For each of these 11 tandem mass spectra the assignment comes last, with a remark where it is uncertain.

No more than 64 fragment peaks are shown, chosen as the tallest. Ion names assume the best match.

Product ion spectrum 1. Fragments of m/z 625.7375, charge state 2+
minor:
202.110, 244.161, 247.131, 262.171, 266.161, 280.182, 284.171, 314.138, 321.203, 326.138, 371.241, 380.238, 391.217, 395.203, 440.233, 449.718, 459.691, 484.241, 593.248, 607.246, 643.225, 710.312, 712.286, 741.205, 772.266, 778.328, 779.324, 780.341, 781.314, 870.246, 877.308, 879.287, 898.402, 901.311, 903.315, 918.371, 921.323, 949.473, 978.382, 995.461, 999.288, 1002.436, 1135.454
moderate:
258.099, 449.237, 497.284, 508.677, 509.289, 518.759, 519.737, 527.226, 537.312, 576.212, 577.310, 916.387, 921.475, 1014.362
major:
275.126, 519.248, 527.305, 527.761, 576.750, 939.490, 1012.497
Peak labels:
| m/z | ion |
|---|---|
| 1135.454 | y9 |
| 772.266 | b6 |
| 901.311 | b7 |
| 576.750 | prec-98(2+) |
Putative peptide: DT[Phospho]MEKSESLM
Certainty: 50%
Could also be: DTMEKS[Phospho]ESLM, 25%; DTMEKSES[Phospho]LM, 15%
These differ only in where the modification sits.
Neutral mass: 1249.460 Da

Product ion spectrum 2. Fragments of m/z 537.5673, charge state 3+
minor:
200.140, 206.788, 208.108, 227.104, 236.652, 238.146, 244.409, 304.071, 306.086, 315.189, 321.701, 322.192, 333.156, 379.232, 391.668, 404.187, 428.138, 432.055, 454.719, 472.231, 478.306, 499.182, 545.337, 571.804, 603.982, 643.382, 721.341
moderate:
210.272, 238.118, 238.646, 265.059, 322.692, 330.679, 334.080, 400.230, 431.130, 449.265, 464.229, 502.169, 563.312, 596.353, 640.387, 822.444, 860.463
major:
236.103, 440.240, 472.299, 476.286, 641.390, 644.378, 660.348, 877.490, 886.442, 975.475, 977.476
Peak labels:
| m/z | ion |
|---|---|
| 464.229 | y4 |
| 660.348 | y6 |
| 330.679 | y6(2+) |
| 886.442 | y8 |
| 571.804 | y11(2+) |
| 400.230 | y4-64 |
| 596.353 | y6-64 |
| 822.444 | y8-64 |
| 721.341 | y14-98(2+) |
| 428.138 | b5-98 |
| 499.182 | b6-98 |
Putative peptide: ADS[Phospho]DGAKPEPVAM[Oxidation]AR
Certainty: 90%
Modified residues: phosphorylation on S3 and oxidation on M13
Chemical formula: C62H104N19O27PS
Theoretical neutral mass: 1609.6807 Da
Matched intensity: 17%
Bond coverage: 4 of 14
Neutral mass: 1609.680 Da

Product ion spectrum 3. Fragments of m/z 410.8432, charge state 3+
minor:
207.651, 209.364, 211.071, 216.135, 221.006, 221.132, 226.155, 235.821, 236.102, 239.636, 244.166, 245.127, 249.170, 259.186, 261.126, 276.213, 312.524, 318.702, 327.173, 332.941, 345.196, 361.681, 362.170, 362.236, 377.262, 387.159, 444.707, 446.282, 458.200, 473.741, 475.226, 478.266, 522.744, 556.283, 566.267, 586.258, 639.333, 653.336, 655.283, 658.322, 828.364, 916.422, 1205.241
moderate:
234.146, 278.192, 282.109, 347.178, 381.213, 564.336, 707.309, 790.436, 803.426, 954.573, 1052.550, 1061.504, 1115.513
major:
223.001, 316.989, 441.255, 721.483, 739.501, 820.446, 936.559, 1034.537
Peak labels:
| m/z | ion |
|---|---|
| 234.146 | y2 |
| 381.213 | y3 |
| 478.266 | y4 |
| 239.636 | y4(2+) |
| 458.200 | b4 |
| 586.258 | b5 |
| 216.135 | y2-18 |
| 473.741 | y8-98(2+) |
| 1061.504 | y9-98 |
| 655.283 | b6-98 |
Putative peptide: ADRDQS[Phospho]PFSK
Certainty: 90%
Modified residues: phosphorylation on S6
Chemical formula: C48H76N15O21P
Theoretical neutral mass: 1229.5078 Da
Matched intensity: 10%
Bond coverage: 5 of 9
Neutral mass: 1229.508 Da

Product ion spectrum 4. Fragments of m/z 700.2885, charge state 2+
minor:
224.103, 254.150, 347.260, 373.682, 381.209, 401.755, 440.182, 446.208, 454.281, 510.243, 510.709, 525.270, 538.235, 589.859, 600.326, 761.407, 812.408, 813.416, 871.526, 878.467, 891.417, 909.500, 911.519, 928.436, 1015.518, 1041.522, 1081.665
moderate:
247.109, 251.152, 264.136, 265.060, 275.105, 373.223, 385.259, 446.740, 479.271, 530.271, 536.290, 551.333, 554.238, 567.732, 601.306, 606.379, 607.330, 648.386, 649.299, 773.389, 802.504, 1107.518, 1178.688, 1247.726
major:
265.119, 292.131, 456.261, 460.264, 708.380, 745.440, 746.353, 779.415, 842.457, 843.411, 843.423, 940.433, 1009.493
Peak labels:
| m/z | ion |
|---|---|
| 385.259 | y3 |
| 649.299 | y5 |
| 746.353 | y6 |
| 373.682 | y6(2+) |
| 843.411 | y7 |
| 554.238 | y9(2+) |
| 454.281 | y4-98 |
| 551.333 | y5-98 |
| 648.386 | y6-98 |
| 745.440 | y7-98 |
| 373.223 | y7-98(2+) |
| 1009.493 | y9-98 |
| 275.105 | b2-18 |
| 265.119 | a2 |
Putative peptide: EYPS[Phospho]PPPS[Phospho]PLR
Certainty: 99%
Modified residues: phosphorylation on S4 and phosphorylation on S8
Chemical formula: C57H88N14O23P2
Theoretical neutral mass: 1398.5622 Da
Matched intensity: 30%
Bond coverage: 5 of 10
Neutral mass: 1398.562 Da

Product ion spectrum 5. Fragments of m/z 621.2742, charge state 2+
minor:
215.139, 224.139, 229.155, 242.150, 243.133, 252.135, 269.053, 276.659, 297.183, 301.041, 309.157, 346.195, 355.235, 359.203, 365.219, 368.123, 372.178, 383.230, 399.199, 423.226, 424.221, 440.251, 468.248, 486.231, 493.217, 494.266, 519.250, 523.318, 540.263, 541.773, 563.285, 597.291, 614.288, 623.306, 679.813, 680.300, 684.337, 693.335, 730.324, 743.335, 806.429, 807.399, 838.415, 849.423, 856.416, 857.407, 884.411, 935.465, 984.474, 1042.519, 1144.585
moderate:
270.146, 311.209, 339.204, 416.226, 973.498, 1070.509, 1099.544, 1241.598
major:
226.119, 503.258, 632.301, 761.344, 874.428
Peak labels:
| m/z | ion |
|---|---|
| 359.203 | y3 |
| 416.226 | y4 |
| 503.258 | y5 |
| 252.135 | y5(2+) |
| 632.301 | y6 |
| 761.344 | y7 |
| 874.428 | y8 |
| 973.498 | y9 |
| 269.053 | b2 |
| 368.123 | b3 |
| 399.199 | y4-17 |
| 486.231 | y5-17 |
| 614.288 | y6-18 |
| 743.335 | y7-18 |
| 856.416 | y8-18 |
| 857.407 | y8-17 |
| 1042.519 | y10-98 |
| 270.146 | b3-98 |
| 383.230 | b4-98 |
| 215.139 | internal LE-28 |
| 243.133 | internal LE |
| 372.178 | internal LEE |
Putative peptide: TS[Phospho]VLEESGPSR
Certainty: 80%
Could also be: T[Phospho]SVLEESGPSR, 15%
These differ only in where the modification sits.
Neutral mass: 1240.534 Da

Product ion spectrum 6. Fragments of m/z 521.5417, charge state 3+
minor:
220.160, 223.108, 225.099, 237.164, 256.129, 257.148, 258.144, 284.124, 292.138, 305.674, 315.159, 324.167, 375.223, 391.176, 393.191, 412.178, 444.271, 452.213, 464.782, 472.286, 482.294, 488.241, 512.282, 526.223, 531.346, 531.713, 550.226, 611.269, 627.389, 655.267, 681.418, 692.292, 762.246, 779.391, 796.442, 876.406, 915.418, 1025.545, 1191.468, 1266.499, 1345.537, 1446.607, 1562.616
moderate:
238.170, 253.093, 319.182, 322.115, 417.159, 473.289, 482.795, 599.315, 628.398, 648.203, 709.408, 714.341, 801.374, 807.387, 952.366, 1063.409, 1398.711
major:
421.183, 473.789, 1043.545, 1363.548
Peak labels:
| m/z | ion |
|---|---|
| 375.223 | y3 |
| 512.282 | y4 |
| 599.315 | y5 |
| 714.341 | y6 |
| 801.374 | y7 |
| 915.418 | y8 |
| 253.093 | b2 |
| 648.203 | b5 |
| 762.246 | b6 |
| 258.144 | y2-18 |
| 322.115 | b3-98 |
| 421.183 | b4-98 |
| 550.226 | b5-98 |
| 225.099 | a2 |
| 1562.616 | prec |
| 324.167 | internal SHV |
Putative peptide: HDS[Phospho]VENSDSHVEK
Certainty: 99%
Modified residues: phosphorylation on S3
Chemical formula: C59H92N19O29P
Theoretical neutral mass: 1561.6046 Da
Matched intensity: 22%
Bond coverage: 7 of 12
Neutral mass: 1561.603 Da

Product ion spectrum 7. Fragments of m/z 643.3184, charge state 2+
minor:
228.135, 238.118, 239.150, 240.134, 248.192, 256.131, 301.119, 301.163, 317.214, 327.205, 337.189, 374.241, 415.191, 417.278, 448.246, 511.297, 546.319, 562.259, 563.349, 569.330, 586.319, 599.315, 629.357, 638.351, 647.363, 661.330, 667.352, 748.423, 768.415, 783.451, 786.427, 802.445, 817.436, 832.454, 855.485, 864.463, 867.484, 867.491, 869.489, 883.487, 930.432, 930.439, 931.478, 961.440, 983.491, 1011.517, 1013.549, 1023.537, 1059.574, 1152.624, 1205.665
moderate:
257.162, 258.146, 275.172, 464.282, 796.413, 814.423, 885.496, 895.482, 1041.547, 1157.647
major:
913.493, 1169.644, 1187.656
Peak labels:
| m/z | ion |
|---|---|
| 275.172 | y2 |
| 374.241 | y3 |
| 301.163 | b3 |
| 511.297 | b5 |
| 257.162 | y2-18 |
| 258.146 | y2-17 |
| 667.352 | b7-98 |
| 814.423 | b8-98 |
| 913.493 | b9-98 |
| 1041.547 | b10-98 |
Putative peptide: GSRPLS[Phospho]SFVQK
Certainty: 55%
Could also be: GSRPLSS[Phospho]FVQK, 40%
These differ only in where the modification sits.
Neutral mass: 1284.622 Da

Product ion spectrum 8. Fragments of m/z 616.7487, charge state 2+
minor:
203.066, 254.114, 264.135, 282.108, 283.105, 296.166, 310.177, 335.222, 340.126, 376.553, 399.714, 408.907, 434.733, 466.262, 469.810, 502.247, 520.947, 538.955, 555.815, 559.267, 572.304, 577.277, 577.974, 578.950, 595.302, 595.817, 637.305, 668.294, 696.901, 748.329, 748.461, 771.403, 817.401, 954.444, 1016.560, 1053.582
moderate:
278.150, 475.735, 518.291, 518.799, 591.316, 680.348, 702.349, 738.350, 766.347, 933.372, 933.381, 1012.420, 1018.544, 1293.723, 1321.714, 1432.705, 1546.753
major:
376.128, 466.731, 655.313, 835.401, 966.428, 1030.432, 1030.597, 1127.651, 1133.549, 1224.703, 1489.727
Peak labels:
| m/z | ion |
|---|---|
| 310.177 | y2 |
| 655.313 | y5 |
| 933.381 | y7 |
| 1030.432 | y8 |
| 203.066 | b2 |
| 591.316 | y5-64 |
| 637.305 | y5-18 |
| 738.350 | y6-98 |
| 835.401 | y7-98 |
| 966.428 | y8-64 |
| 1012.420 | y8-18 |
| 466.731 | y8-98(2+) |
| 282.108 | b3-18 |
| 376.128 | internal PPT[Phospho] |
Putative peptide: DSPPT[Phospho]PTM[Oxidation]YK
Certainty: 99%
Modified residues: phosphorylation on T5 and oxidation on M8
Chemical formula: C50H78N11O21PS
Theoretical neutral mass: 1231.4832 Da
Matched intensity: 36%
Bond coverage: 4 of 9
Neutral mass: 1231.483 Da

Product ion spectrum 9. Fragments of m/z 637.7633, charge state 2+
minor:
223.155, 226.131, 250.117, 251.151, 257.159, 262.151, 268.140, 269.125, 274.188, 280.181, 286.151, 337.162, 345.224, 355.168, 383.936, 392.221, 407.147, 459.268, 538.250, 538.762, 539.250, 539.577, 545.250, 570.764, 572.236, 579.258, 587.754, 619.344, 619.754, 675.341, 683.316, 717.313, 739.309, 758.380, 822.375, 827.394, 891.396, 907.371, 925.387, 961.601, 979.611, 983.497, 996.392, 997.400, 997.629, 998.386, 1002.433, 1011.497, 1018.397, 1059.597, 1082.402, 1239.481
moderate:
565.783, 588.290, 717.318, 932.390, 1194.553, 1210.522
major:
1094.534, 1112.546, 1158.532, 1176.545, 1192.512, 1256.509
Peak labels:
| m/z | ion |
|---|---|
| 274.188 | y2 |
| 345.224 | y3 |
| 459.268 | y4 |
| 675.341 | y6 |
| 822.375 | y7 |
| 286.151 | b2 |
| 257.159 | y2-17 |
| 758.380 | y7-64 |
| 891.396 | y8-98 |
| 268.140 | b2-18 |
| 269.125 | b2-17 |
| 355.168 | b3-98 |
| 1002.433 | b9-98 |
| 1082.402 | b9-18 |
Putative peptide: ERS[Phospho]M[Oxidation]SENAVR
Certainty: 90%
Modified residues: phosphorylation on S3 and oxidation on M4
Chemical formula: C45H80N17O22PS
Theoretical neutral mass: 1273.5122 Da
Matched intensity: 7%
Bond coverage: 6 of 9
Neutral mass: 1273.512 Da

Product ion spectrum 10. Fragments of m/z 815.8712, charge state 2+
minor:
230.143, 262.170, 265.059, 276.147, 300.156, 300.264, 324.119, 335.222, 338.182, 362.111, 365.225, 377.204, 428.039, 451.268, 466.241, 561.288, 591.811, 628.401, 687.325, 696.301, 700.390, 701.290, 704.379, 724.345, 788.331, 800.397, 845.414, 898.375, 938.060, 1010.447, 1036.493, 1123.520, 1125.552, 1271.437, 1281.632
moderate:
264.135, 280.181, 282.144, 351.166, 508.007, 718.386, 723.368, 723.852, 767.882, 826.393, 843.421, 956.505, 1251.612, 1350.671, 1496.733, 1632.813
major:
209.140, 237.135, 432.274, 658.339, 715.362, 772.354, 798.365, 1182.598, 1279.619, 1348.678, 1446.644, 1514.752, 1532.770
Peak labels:
| m/z | ion |
|---|---|
| 377.204 | y3 |
| 561.288 | y5 |
| 658.339 | y6 |
| 715.362 | y7 |
| 843.421 | y8 |
| 956.505 | y9 |
| 1182.598 | y11 |
| 1446.644 | y13 |
| 772.354 | y14(2+) |
| 282.144 | b3 |
| 788.331 | b7 |
| 826.393 | y8-17 |
| 1251.612 | y12-98 |
| 1348.678 | y13-98 |
| 723.368 | y14-98(2+) |
| 264.135 | b3-18 |
| 351.166 | b4-98 |
| 898.375 | b8-18 |
| 265.059 | internal PS[Phospho] |
| 362.111 | internal PPS[Phospho] |
| 701.290 | internal PPS[Phospho]PEL |
Putative peptide: SPPS[Phospho]PELQGPPSTEK
Certainty: 99%
Modified residues: phosphorylation on S4
Chemical formula: C67H108N17O28P
Theoretical neutral mass: 1629.7287 Da
Matched intensity: 45%
Bond coverage: 10 of 14
Neutral mass: 1629.728 Da

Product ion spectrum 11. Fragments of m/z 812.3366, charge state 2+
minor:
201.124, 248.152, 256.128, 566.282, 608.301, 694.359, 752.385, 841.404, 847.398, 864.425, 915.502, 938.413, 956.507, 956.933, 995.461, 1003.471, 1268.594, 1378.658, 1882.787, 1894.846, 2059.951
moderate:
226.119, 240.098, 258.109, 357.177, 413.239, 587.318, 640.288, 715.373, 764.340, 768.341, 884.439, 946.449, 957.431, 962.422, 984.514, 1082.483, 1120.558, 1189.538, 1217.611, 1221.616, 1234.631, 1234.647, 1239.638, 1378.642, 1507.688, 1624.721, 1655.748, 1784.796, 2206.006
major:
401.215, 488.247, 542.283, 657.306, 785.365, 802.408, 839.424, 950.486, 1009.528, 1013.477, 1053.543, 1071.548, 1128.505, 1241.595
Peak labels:
| m/z | ion |
|---|---|
| 401.215 | y3 |
| 488.247 | y4 |
| 587.318 | y5 |
| 715.373 | y6 |
| 802.408 | y7 |
| 915.502 | y8 |
| 1082.483 | y9 |
| 1268.594 | y11 |
| 984.514 | y9-98 |
| 1071.548 | y10-98 |
| 258.109 | b3-98 |
| 357.177 | b4-98 |
Putative peptide: T[Phospho]SSVSS[Phospho]ISQVSPER
Certainty: 45%
Could also be: TS[Phospho]SVSS[Phospho]ISQVSPER, 35%; TSS[Phospho]VSS[Phospho]ISQVSPER, 20%
These differ only in where the modification sits.
Neutral mass: 1622.659 Da

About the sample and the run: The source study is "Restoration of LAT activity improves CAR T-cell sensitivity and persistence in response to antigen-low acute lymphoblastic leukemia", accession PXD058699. The sample was prepared from Homo sapiens. For digestion, trypsin was used. Mass spectrometer used: Q Exactive HF-X. The peak lists were processed by MaxQuant, which moves fragments of known charge to their 1+ m/z.